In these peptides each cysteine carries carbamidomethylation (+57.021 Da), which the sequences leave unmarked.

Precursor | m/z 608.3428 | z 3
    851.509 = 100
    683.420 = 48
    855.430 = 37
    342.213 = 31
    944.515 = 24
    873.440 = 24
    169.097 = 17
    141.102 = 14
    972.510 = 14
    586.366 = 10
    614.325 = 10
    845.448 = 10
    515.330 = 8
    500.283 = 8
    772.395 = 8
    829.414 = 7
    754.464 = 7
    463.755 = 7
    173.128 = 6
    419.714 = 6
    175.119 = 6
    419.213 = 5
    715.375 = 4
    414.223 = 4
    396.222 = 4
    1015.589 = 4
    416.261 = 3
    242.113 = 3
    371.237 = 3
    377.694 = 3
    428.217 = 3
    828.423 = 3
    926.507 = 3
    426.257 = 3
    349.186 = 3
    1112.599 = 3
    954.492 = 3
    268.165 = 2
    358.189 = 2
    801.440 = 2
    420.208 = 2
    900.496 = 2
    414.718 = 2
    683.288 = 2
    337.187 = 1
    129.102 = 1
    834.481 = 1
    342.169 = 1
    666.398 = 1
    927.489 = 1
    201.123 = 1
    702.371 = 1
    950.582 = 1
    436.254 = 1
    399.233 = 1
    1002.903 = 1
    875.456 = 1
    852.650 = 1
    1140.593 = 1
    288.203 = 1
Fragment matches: 175.12 -> y1 | 288.20 -> y2 | 416.26 -> y3 | 515.33 -> y4 | 586.37 -> y5 | 683.42 -> y6 | 342.21 -> y6++ | 754.46 -> y7 | 851.51 -> y8 | 426.26 -> y8++ | 950.58 -> y9 | 371.24 -> b3 | 500.28 -> b4 | 614.33 -> b5 | 715.38 -> b6 | 358.19 -> b6++ | 772.40 -> b7 | 873.44 -> b8 | 972.51 -> b9 | 1140.59 -> b11 | 399.23 -> y3-NH3 | 666.40 -> y6-NH3 | 834.48 -> y8-NH3 | 349.19 -> b6-H2O++ | 377.69 -> b7-H2O++ | 855.43 -> b8-H2O | 428.22 -> b8-H2O++ | 954.49 -> b9-H2O | 845.45 -> a8 | 944.52 -> a9 | 1112.60 -> a11 | 141.10 -> internal-PA-CO | 169.10 -> internal-PA | 173.13 -> internal-TV-CO | 201.12 -> internal-TV | 268.17 -> internal-VPA | 337.19 -> internal-PAPA | 396.22 -> internal-PAVQ | 436.25 -> internal-PAPAV
Candidate: RTIENTGTVPAPAVQIR
ID confidence: 0.99
Modifications: none; Formula: C78H135N25O25; Calculated mass: 1822.0061 Da; Precursor error: +0.3 ppm; Intensity explained: 88%; Cleavages seen: 14 of 16; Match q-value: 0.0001; Order not shown by the fragments: R1-I3

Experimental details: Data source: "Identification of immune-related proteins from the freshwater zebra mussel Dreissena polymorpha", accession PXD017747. Sampled organism(s): Dreissena polymorpha. The study looks for immune proteins of the zebra mussel Dreissena polymorpha by exposing pooled hemolymph ex vivo for 4 h to the protozoan Cryptosporidium parvum or to RNA poly I:C (a virus mimic), against unexposed controls. Hemocytes and plasma were analysed separately by label-free shotgun proteomics, with five replicates per condition and compartment. Enzyme used for proteolysis: trypsin. The instrument was Q Exactive HF.